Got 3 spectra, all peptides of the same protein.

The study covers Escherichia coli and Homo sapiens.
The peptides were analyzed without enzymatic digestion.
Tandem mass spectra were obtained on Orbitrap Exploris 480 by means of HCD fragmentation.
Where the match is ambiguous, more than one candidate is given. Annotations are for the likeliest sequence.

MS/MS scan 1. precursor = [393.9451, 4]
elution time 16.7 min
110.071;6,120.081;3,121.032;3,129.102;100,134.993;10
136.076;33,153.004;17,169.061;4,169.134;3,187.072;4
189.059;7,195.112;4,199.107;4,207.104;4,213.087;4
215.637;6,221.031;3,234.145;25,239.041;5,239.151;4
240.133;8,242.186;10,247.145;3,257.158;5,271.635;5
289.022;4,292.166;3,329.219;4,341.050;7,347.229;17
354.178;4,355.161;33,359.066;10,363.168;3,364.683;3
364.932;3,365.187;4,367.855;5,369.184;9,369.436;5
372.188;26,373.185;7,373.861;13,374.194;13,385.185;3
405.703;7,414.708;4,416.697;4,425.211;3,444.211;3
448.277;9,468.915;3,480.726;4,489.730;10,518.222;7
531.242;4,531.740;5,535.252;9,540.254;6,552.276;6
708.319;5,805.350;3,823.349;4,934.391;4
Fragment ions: 120.081 b2-H2O²⁺ | 136.076 Imm-Y | 215.637 y4-H2O²⁺ | 234.145 y2 | 239.151 b2-H2O | 240.133 b2-NH3 | 257.158 b2 | 329.219 y3-H2O | 347.229 y3 | 354.178 b3-H2O | 355.161 b3-NH3 | 372.188 b3 | 416.697 b7-NH3²⁺ | 425.211 b7²⁺ | 444.211 internal KEGE | 448.277 y4 | 480.726 b8-H2O²⁺ | 489.730 b8²⁺ | 518.222 b4-NH3 | 535.252 b4
Peptide call: KQDYKEGEM[Oxidation]TLKS
Match confidence: 99%

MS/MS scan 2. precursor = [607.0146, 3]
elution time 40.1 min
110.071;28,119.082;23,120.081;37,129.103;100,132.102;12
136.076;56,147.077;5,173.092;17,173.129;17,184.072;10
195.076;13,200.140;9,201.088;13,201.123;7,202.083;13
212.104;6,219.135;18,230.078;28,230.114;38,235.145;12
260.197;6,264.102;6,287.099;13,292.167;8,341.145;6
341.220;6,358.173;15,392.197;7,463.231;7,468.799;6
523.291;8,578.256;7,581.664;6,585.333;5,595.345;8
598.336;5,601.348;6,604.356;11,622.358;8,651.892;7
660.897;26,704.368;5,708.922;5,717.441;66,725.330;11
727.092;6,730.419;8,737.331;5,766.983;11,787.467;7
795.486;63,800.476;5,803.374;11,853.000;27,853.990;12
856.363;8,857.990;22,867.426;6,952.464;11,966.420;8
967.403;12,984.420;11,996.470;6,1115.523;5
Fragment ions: 110.071 Imm-H | 132.102 y1 | 202.083 a2 | 230.078 b2 | 260.197 y2 | 287.099 b3 | 468.799 y7²⁺ | 595.345 y10-H2O²⁺ | 598.336 b11²⁺ | 601.348 p-NH3³⁺ | 604.356 y10²⁺ | 651.892 y11-H2O²⁺ | 660.897 y11²⁺ | 708.922 y12-NH3²⁺ | 717.441 y12²⁺ | 766.983 y13²⁺ | 795.486 y14²⁺ | 853.000 y15²⁺
Peptide call: NDGVLLAAERRNIHKL
Match confidence: 99%
Looks chimeric with: TQQMFDAKNM/2 at m/z 607.27, with 230.114 b2 | 264.102 y2 | 358.173 b3 | 392.197 y3 | 463.231 y4 | 725.330 y6

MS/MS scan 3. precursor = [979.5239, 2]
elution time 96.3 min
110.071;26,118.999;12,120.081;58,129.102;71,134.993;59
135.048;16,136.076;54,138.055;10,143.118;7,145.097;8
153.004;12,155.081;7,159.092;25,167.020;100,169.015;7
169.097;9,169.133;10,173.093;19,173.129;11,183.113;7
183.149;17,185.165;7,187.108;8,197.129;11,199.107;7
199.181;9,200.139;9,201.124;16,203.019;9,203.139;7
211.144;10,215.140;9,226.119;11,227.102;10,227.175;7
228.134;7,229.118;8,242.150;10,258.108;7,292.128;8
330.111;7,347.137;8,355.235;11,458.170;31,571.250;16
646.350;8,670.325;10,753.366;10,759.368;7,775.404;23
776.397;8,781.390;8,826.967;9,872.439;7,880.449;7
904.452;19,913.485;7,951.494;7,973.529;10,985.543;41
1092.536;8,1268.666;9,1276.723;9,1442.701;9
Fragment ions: 136.076 Imm-Y | 199.181 a2 | 203.139 y2 | 227.175 b2 | 355.235 b3 | 646.350 b5 | 775.404 b6 | 872.439 b7 | 985.543 b8 | 1442.701 b12
Peptide call: LLQYQEPIPCEQLVTAL
Match confidence: 90%

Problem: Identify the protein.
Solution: Proteasome subunit alpha type-4 (PSMA4, P25789, Homo sapiens).

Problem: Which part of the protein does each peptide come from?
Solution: NDGVLLAAERRNIHKL (40-55), LLQYQEPIPCEQLVTAL (98-114), KQDYKEGEMTLKS (176-188).

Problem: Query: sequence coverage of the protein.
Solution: 46/261 residues (18%).